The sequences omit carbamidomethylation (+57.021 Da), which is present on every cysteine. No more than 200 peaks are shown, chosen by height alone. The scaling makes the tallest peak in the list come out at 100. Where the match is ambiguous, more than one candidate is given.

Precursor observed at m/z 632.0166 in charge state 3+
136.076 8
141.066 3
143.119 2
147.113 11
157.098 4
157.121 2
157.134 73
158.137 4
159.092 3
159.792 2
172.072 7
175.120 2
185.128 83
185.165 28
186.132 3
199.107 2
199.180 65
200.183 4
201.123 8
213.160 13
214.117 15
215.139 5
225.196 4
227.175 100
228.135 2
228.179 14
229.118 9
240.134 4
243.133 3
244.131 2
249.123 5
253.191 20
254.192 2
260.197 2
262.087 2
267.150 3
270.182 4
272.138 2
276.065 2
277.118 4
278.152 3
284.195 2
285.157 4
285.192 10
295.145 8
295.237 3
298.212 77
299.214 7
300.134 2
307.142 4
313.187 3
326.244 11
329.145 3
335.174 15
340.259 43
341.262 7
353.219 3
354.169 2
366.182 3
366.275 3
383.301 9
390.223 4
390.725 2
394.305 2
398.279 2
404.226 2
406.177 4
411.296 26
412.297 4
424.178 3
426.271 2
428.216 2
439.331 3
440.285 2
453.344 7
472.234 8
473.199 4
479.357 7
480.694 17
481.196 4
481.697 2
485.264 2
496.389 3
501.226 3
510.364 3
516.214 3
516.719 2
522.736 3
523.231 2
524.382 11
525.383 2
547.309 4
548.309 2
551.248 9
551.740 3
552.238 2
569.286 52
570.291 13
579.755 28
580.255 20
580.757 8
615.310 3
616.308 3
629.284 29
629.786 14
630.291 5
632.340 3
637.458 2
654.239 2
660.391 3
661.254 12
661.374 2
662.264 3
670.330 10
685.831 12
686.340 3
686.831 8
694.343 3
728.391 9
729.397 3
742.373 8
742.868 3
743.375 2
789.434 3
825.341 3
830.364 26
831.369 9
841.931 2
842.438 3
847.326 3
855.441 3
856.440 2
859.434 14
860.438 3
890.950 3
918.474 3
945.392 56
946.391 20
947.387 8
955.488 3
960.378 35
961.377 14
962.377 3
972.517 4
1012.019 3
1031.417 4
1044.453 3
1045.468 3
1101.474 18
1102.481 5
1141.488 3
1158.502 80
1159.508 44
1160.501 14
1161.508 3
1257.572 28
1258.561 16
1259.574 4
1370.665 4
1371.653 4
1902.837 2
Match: ALLLLLVGGVDCTPHGMK
Match probability: 99%
Mods: only the fixed ones | Error: +3.4 ppm | Protein: DNA replication licensing factor MCM7 (MCM7, A7SEF9) | Organism: Nematostella vectensis | Observed mass: 1893.028 Da
Ion assignments: y1 = 147.113 | y2 = 278.152 | y3 = 335.174 | y4 = 472.234 | y5 = 569.286 | y6 = 670.330 | y7 = 830.364 | y8 = 945.392 | y8(2+) = 473.199 | y9 = 1044.453 | y9(2+) = 522.736 | y10 = 1101.474 | y10(2+) = 551.248 | y11 = 1158.502 | y11(2+) = 579.755 | y12 = 1257.572 | y12(2+) = 629.284 | y13 = 1370.665 | y13(2+) = 685.831 | y14(2+) = 742.373 | b2 = 185.128 | b3 = 298.212 | b4 = 411.296 | b5 = 524.382 | b6 = 637.458 | a2 = 157.134 | a4 = 383.301 | a5 = 496.389 | internal VG = 157.098 | internal LV-CO = 185.165 | internal TP = 199.107 | internal LL-CO = 199.180 | internal LV = 213.160 | internal VGG = 214.117 | internal LL = 227.175 | internal CT = 262.087 | internal LVG = 270.182 | internal DC = 276.065 | internal VGGV = 313.187 | internal LLV = 326.244 | internal GGVD = 329.145 | internal LLL = 340.259 | internal LLLV = 439.331 | internal LLLL = 453.344 | a2+i = 158.137 | b2+i = 186.132 | internal LL-CO+i = 200.183 | internal LL+i = 228.179 | b3+i = 299.214 | internal LLL+i = 341.262 | b4+i = 412.297 | b5+i = 525.383 | y5+i = 570.291 | y11(2+)+i = 580.255 | y11(2+)+2i = 580.757 | y12(2+)+i = 629.786 | y12(2+)+2i = 630.291 | y14(2+)+i = 742.868 | y14(2+)+2i = 743.375 | y7+i = 831.369 | y8+i = 946.391 | y8+2i = 947.387 | y10+i = 1102.481 | y11+i = 1159.508

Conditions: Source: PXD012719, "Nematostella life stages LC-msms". Species sampled: Nematostella vectensis. Enzyme: trypsin. Note that the data were acquired on Q Exactive with HCD fragmentation.